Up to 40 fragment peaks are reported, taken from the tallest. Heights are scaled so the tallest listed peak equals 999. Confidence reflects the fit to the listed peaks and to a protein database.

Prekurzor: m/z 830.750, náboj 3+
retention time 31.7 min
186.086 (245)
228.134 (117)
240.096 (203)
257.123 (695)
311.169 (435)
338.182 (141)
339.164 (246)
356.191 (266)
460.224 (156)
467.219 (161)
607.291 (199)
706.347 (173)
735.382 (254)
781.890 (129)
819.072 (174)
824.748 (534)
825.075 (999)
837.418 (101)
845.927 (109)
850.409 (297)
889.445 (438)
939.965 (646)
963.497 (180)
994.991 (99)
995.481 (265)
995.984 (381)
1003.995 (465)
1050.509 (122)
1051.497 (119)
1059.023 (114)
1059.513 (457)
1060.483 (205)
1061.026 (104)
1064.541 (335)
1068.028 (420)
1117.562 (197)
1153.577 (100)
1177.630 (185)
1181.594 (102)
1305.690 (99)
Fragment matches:
mz,ion
460.224,y4
607.291,y5 +F
735.382,y6 +K
850.409,y7 +D
963.497,y8 +L
1064.541,y9 +T
1177.630,y10 +L
1305.690,y11 +Q
781.890,y13²⁺ +EQ
845.927,y14²⁺ +Q
889.445,y15²⁺ +S
939.965,y16²⁺ +T
1003.995,y17²⁺ +Q
1068.028,y18²⁺ +Q
1117.562,y19²⁺ +V
1181.594,y21²⁺ +GA
186.086,b2 +QG
257.123,b3 +A
356.191,b4 +V
837.418,y14-NH3²⁺
994.991,y17-H2O²⁺
995.481,y17-NH3²⁺
1059.023,y18-H2O²⁺
1059.513,y18-NH3²⁺
240.096,b3-NH3
338.182,b4-H2O
339.164,b4-NH3
467.219,b5-NH3
824.748,parent-H2O³⁺
825.075,parent-NH3³⁺
228.134,int. VQ
995.984,y17-NH3²⁺+i
Best match: QGAVQQTSQEQQLTLDKFNNGR
Estimated confidence: 0.99
Next best: none in contention
Formula: C103H168N34O38
Monoisotopic mass: 2489.2259 Da
Intensity explained: 87%
Bond coverage: 17 of 21
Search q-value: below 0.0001
Protein's organism: Caenorhabditis elegans
Observed mass: 2489.228 Da
Order not shown by the fragments: E10-Q11, N19-R22

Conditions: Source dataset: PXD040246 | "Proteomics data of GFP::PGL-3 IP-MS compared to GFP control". Derived from Caenorhabditis elegans. The sample: material: embryos; treatment: heat stress (26 °C); extract: GFP-Trap immunoprecipitation. Cleaved with trypsin. These are HCD spectra acquired on Orbitrap Exploris 480.